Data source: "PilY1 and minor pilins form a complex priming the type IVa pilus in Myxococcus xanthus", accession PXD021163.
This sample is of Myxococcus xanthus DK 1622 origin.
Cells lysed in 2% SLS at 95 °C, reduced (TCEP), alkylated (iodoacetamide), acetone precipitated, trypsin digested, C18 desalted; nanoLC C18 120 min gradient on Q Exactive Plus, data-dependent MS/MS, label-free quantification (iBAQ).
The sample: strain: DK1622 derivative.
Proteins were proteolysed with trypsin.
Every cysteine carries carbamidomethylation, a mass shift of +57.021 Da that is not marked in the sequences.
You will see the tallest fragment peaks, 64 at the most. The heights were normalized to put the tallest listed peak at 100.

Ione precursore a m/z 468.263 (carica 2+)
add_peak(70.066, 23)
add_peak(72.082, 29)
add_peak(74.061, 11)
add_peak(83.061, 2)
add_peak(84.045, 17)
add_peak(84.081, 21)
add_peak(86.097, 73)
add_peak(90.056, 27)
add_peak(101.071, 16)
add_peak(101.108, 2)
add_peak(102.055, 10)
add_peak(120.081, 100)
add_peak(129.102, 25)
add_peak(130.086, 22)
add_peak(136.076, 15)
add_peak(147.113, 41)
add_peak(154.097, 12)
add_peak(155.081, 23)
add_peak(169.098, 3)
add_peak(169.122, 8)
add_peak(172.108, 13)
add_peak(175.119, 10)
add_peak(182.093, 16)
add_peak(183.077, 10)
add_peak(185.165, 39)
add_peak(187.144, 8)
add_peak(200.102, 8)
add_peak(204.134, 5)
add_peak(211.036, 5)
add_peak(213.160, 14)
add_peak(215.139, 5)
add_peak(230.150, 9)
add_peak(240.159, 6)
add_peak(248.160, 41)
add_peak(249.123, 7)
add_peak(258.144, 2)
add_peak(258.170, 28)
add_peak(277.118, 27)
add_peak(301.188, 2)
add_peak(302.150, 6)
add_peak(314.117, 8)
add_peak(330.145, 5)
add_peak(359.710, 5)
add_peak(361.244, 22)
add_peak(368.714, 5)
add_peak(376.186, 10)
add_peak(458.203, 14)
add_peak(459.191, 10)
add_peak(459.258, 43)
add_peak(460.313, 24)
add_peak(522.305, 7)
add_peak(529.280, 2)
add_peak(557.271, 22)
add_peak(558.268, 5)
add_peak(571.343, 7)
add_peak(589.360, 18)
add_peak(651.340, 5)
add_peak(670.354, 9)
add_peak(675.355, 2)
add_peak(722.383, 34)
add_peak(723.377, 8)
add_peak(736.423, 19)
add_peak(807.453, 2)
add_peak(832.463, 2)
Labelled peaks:
| m/z | ion |
|---|---|
| 72.082 | immonium V |
| 74.061 | immonium T |
| 84.045 | immonium E-H2O |
| 84.081 | immonium K-NH3 |
| 86.097 | immonium L/I |
| 101.071 | a1 |
| 101.108 | immonium K |
| 102.055 | immonium E |
| 120.081 | immonium F |
| 129.102 | y1-H2O |
| 130.086 | y1-NH3 |
| 147.113 | y1 |
| 172.108 | a2 |
| 182.093 | b2-H2O |
| 183.077 | b2-NH3 |
| 185.165 | internal VL-CO |
| 187.144 | internal LT-CO |
| 200.102 | b2 |
| 213.160 | internal VL |
| 215.139 | internal LT |
| 230.150 | y2-H2O |
| 248.160 | y2 |
| 249.123 | internal FE-CO |
| 277.118 | internal FE |
| 330.145 | b3-NH3 |
| 359.710 | y6-H2O(2+) |
| 361.244 | y3 |
| 368.714 | y6(2+) |
| 376.186 | internal FEV |
| 458.203 | b4-H2O |
| 459.191 | b4-NH3 |
| 459.258 | prec-H2O(2+) |
| 460.313 | y4 |
| 557.271 | b5-H2O |
| 571.343 | y5-H2O |
| 589.360 | y5 |
| 670.354 | b6-H2O |
| 736.423 | y6 |
| 807.453 | y7 |
Call: QAFEVLTK (confidence 0.99)
Mods: none | Elemental formula: C43H70N10O13 | Calculated monoisotopic mass: 934.5124 Da | Matched intensity: 76% | Backbone bonds with an ion: 7 of 7 | Taxon: Myxococcus xanthus